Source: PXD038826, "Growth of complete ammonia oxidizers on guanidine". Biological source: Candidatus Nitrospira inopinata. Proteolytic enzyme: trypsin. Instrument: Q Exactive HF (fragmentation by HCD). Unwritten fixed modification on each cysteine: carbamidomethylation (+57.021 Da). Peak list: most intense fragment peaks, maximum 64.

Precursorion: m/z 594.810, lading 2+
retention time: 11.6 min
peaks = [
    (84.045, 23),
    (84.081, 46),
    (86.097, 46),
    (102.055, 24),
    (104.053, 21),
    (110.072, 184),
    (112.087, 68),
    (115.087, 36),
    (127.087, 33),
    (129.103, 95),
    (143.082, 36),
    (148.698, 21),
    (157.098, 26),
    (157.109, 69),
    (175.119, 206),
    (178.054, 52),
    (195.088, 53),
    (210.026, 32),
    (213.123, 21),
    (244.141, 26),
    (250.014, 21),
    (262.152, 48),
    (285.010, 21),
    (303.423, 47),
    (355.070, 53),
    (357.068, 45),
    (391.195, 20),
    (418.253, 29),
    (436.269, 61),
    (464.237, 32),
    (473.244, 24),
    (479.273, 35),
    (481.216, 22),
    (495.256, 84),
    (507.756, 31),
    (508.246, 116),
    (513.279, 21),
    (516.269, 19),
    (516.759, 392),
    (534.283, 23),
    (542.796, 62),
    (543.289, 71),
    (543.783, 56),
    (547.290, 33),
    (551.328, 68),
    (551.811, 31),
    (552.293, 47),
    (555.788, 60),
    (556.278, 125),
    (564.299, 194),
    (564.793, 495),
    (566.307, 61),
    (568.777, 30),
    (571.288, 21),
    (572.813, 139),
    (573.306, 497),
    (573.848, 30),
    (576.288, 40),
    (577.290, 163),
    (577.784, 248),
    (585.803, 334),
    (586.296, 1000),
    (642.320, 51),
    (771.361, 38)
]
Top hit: [+43.0058]-IAREEERSR (80%); or something unlisted (20%)
Assigned peaks: 84.045 immonium E-H2O | 86.097 immonium L/I | 102.055 immonium E | 112.087 immonium R-NH3 | 129.103 a1 | 157.098 b1 | 157.109 y1-H2O | 175.119 y1 | 244.141 y2-H2O | 262.152 y2 | 418.253 y3 | 464.237 b7²⁺ | 507.756 b8²⁺ | 508.246 y8-NH3²⁺ | 513.279 b4 | 516.759 y8²⁺ | 547.290 y4 | 585.803 precursor-H2O²⁺ | 586.296 precursor-NH3²⁺ | 642.320 b5 | 771.361 b6